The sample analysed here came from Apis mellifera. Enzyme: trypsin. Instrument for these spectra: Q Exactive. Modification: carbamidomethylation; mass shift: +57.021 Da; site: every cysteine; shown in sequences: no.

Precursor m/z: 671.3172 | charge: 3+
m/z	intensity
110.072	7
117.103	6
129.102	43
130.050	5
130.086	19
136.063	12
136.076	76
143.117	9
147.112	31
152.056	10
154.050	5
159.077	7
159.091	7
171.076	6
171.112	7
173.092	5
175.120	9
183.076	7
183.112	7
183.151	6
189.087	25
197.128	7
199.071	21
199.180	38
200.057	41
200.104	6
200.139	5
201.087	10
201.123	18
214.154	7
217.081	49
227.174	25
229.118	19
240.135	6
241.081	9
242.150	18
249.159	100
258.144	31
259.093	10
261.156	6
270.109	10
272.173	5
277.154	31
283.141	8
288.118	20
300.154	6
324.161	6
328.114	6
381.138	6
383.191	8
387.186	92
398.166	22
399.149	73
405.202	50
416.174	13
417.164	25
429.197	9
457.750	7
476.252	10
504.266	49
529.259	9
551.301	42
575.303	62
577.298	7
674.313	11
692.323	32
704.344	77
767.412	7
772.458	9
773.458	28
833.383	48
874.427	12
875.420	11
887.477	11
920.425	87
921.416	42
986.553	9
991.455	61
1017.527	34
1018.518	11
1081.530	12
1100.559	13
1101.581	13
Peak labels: 147.112 y1 +K; 405.202 y3 +EE; 504.266 y4 +V; 575.303 y5 +A; 704.344 y6 +E; 833.383 y7 +E; 920.425 y8 +S; 991.455 y9 +A; 277.154 b2 +YI; 476.252 b4 +QA; 577.298 b5 +T; 692.323 b6 +D; 129.102 y1-H2O; 130.086 y1-NH3; 258.144 y2-H2O; 387.186 y3-H2O; 674.313 b6-H2O; 874.427 b8-H2O; 875.420 b8-NH3; 249.159 a2; 143.117 AV-CO internal; 159.077 AS internal; 171.112 AV internal; 173.092 AT internal; 183.076 EA-H2O internal; 183.112 LS-H2O internal; 189.087 TD-CO internal; 199.071 TD-H2O internal; 200.104 QA internal; 201.087 EA internal; 201.123 LS internal; 214.154 IQ-CO internal; 217.081 TD internal; 229.118 DL internal; 241.081 EE-H2O internal; 242.150 IQ internal; 259.093 EE internal; 270.109 ATD-H2O internal; 288.118 ATD internal; 300.154 EAV internal; 416.174 QATD internal; 417.164 EASE internal; 429.197 EEAV internal; 136.076 imm(Y)
Sequence: YIQATDLSEASEEAVEEK
Probability: 0.99
Elemental formula: C85H134N20O36 | Calculated monoisotopic mass: 2010.9270 Da | Precursor mass error: +1.4 ppm | Share of listed intensity explained: 68% | Source protein: Cofilin/actin-depolymerizing factor homolog (725718, A0A7M7H478) | Protein positions: 124-141 | Residues whose order the peaks leave open: Y1-I2, Q3-A4, L7-E9